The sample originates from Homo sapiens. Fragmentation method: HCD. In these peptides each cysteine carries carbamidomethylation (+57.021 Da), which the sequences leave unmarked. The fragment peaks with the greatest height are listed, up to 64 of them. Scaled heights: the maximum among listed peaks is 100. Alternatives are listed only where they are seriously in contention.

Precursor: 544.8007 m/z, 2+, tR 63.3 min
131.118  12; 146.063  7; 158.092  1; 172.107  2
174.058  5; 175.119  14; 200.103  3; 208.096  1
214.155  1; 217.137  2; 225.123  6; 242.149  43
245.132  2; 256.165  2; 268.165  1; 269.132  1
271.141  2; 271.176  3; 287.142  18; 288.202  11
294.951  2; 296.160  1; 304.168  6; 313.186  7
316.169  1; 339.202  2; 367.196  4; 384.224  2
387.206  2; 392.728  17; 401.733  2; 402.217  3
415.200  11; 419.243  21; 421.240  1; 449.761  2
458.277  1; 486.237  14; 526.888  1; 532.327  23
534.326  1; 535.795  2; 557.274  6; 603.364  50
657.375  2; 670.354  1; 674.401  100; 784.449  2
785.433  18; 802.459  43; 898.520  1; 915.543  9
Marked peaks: 175.119 -> y(1) | 288.202 -> y(2) | 419.243 -> y(3) | 532.327 -> y(4) | 603.364 -> y(5) | 674.401 -> y(6) | 802.459 -> y(7) | 401.733 -> y(7)^2+ | 915.543 -> y(8) | 458.277 -> y(8)^2+ | 174.058 -> b(1) | 287.142 -> b(2) | 415.200 -> b(3) | 486.237 -> b(4) | 557.274 -> b(5) | 670.354 -> b(6) | 158.092 -> y(1)-NH3 | 271.176 -> y(2)-NH3 | 402.217 -> y(3)-NH3 | 657.375 -> y(6)-NH3 | 785.433 -> y(7)-NH3 | 898.520 -> y(8)-NH3 | 449.761 -> y(8)-NH3^2+ | 269.132 -> b(2)-H2O | 146.063 -> a(1) | 387.206 -> a(3) | 535.795 -> parent-H2O^2+ | 172.107 -> int. QA-CO | 200.103 -> int. QA | 214.155 -> int. LQ-CO | 217.137 -> int. LM-CO | 242.149 -> int. LQ | 245.132 -> int. LM | 256.165 -> int. AAL | 271.141 -> int. QAA | 313.186 -> int. LQA | 316.169 -> int. ALM | 384.224 -> int. LQAA
Candidate sequences:
1. (+42.01)-MLQAALMLR (99%)
Error: -1.2 ppm
Matched intensity: 88%
Bond coverage: 8 of 8
Protein's organism: Homo sapiens
Residues whose order the peaks leave open: none